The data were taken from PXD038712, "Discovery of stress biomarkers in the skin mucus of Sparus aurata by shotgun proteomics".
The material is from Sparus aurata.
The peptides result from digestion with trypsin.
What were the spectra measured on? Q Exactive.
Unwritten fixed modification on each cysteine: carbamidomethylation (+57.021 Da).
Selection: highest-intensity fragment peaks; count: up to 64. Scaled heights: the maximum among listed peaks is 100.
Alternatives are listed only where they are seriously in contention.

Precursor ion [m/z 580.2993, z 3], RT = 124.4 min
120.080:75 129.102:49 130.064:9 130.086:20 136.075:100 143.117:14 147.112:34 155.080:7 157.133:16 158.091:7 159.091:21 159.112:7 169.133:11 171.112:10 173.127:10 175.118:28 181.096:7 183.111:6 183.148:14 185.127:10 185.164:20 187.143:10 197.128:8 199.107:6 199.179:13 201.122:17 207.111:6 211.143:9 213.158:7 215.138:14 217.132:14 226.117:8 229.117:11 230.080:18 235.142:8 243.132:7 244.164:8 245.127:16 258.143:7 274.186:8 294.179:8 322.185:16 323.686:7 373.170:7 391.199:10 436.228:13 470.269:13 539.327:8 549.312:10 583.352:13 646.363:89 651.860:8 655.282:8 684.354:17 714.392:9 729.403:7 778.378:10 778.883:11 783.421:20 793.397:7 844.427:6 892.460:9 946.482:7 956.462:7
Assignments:
m/z 175.118: y_1
m/z 436.228: y_3
m/z 549.312: y_4
m/z 646.363: y_5
m/z 323.686: y_5 2+
m/z 793.397: y_6
m/z 956.462: y_7
m/z 373.170: b_3
m/z 684.354: b_6
m/z 783.421: b_7
m/z 946.482: b_8
m/z 158.091: y_1-NH3
m/z 729.403: y_6-CH4SO
m/z 892.460: y_7-CH4SO
m/z 226.117: b_2-H2O
m/z 171.112: int. PT-CO
m/z 181.096: int. PT-H2O
m/z 183.148: int. PL-CO
m/z 185.164: int. IV-CO
m/z 187.143: int. TI-CO
m/z 197.128: int. TI-H2O
m/z 199.107: int. PT
m/z 211.143: int. PL
m/z 213.158: int. IV
m/z 215.138: int. TI
m/z 258.143: int. KE
m/z 120.080: immonium F
m/z 136.075: immonium Y
Interpretation: DKEPTIVYM(ox)PLFNR
Reliability: 0.98
Modifications: oxidation on M9; Calculated monoisotopic mass: 1737.8760 Da; Explained intensity: 53%; Backbone bonds with an ion: 8 of 13; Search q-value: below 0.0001; Residues whose order the peaks leave open: D1-E3, P4-I6, F12-N13